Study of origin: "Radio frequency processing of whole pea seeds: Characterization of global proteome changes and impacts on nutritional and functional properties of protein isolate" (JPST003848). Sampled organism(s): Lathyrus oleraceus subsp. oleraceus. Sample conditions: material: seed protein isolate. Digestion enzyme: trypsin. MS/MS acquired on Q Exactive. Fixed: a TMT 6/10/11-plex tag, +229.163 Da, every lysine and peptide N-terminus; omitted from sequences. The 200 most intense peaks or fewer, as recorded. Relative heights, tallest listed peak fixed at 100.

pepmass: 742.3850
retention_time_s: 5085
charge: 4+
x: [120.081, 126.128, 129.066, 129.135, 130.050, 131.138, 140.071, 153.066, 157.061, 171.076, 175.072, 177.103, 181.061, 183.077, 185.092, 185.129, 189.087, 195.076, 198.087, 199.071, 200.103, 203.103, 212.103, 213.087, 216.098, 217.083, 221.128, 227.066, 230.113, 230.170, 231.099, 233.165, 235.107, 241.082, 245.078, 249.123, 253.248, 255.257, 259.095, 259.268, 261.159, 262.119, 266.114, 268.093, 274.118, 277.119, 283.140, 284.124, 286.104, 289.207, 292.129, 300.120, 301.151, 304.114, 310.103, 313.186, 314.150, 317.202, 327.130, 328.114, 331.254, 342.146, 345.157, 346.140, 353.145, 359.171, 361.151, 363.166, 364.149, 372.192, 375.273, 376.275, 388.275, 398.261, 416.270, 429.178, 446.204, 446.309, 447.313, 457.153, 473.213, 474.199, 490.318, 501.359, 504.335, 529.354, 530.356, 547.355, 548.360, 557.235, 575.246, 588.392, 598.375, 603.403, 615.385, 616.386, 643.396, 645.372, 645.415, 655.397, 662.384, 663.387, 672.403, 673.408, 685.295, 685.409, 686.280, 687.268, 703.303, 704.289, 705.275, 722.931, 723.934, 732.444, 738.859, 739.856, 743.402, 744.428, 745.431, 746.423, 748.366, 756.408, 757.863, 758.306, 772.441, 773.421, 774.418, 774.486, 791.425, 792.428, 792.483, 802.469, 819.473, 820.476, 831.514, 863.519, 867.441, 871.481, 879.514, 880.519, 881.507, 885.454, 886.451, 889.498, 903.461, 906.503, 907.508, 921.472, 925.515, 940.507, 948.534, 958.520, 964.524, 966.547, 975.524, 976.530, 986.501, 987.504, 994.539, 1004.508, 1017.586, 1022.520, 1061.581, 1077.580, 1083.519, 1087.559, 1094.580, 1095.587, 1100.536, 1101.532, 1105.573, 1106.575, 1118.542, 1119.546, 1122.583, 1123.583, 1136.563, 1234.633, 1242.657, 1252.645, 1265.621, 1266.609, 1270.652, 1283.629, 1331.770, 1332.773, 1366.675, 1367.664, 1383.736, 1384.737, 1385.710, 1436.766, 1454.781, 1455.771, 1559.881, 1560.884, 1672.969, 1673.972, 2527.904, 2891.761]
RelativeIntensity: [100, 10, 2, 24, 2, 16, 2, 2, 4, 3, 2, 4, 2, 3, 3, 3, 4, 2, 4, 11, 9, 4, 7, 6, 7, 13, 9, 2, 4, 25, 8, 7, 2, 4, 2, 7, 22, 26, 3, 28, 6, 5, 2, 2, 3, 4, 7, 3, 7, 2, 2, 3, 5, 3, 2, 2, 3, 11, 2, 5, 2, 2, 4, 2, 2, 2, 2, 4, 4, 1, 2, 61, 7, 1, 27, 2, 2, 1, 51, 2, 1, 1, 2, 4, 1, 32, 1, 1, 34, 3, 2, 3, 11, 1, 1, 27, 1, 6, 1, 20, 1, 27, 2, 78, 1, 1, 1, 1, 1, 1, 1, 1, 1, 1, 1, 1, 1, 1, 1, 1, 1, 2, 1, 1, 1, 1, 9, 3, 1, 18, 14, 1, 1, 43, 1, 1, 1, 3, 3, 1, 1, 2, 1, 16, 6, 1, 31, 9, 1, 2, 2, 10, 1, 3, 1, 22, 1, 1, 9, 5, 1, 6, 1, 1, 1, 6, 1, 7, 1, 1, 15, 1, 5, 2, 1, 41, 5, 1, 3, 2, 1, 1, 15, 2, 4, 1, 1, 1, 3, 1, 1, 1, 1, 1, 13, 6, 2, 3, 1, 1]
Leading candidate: SVLSGFSSEFLAQTFNTEEDTAK
How sure: very strong
Mods: only the fixed ones
Chemical formula: C126[13C]8H206N28[15N]2O45
Calculated mass: 2965.4962 Da
Precursor error: +4.9 ppm
Intensity explained: 81%
Cleavages seen: 21 of 22
Order not fixed by the main ion series: Q13-T14
Fragment annotation: 376.275 is y1+; 447.313 is y2+; 548.360 is y3+; 663.387 is y4+; 792.428 is y5+; 921.472 is y6+; 1022.520 is y7+; 1136.563 is y8+; 1283.629 is y9+; 317.202 is b1+; 416.270 is b2+; 529.354 is b3+; 616.386 is b4+; 673.408 is b5+; 820.476 is b6+; 907.508 is b7+; 994.539 is b8+; 1123.583 is b9+; 1270.652 is b10+; 1383.736 is b11+; 1454.781 is b12+; 645.372 is y4-H2O+; 774.418 is y5-H2O+; 903.461 is y6-H2O+; 1004.508 is y7-H2O+; 1118.542 is y8-H2O+; 1265.621 is y9-H2O+; 1366.675 is y10-H2O+; 1367.664 is y10-NH3+; 748.366 is y11-NH3++; 398.261 is b2-H2O+; 598.375 is b4-H2O+; 655.397 is b5-H2O+; 802.469 is b6-H2O+; 889.498 is b7-H2O+; 976.530 is b8-H2O+; 1105.573 is b9-H2O+; 1252.645 is b10-H2O+; 1436.766 is b12-H2O+; 289.207 is a1+; 388.275 is a2+; 501.359 is a3+; 588.392 is a4+; 645.415 is a5+; 792.483 is a6+; 879.514 is a7+; 966.547 is a8+; 1095.587 is a9+; 1242.657 is a10+; 157.061 is int(SS-H2O); 175.072 is int(SS); 185.129 is int(LA); 189.087 is int(SE-CO); 198.087 is int(NT-H2O); 199.071 is int(SE-H2O); 200.103 is int(AQ); 203.103 is int(TE-CO); 212.103 is int(QT-H2O); 213.087 is int(TE-H2O); 216.098 is int(NT); 217.083 is int(SE); 221.128 is int(TF-CO); 227.066 is int(ED-H2O); 230.113 is int(QT); 231.099 is int(TE); 233.165 is int(FL-CO); 235.107 is int(FS); 241.082 is int(EE-H2O); 245.078 is int(ED); 249.123 is int(TF); 259.095 is int(EE); 261.159 is int(FL); 262.119 is int(FN); 274.118 is int(SGF-H2O); 277.119 is int(EF); 283.140 is int(AQT-H2O); 286.104 is int(SSE-H2O); 292.129 is int(SGF); 301.151 is int(AQT); 304.114 is int(SSE); 313.186 is int(LAQ); 345.157 is int(TFN-H2O); 346.140 is int(SEF-H2O); 363.166 is int(TFN); 364.149 is int(SEF); 120.081 is immonium F; 230.170 is tag ion; 126.128 is reporter ion; 129.135 is reporter ion; 131.138 is reporter ion; 530.356 is b3+ isotope; 880.519 is a7+ isotope; 1106.575 is b9-H2O+ isotope; 1119.546 is y8-H2O+ isotope; 1384.737 is b11+ isotope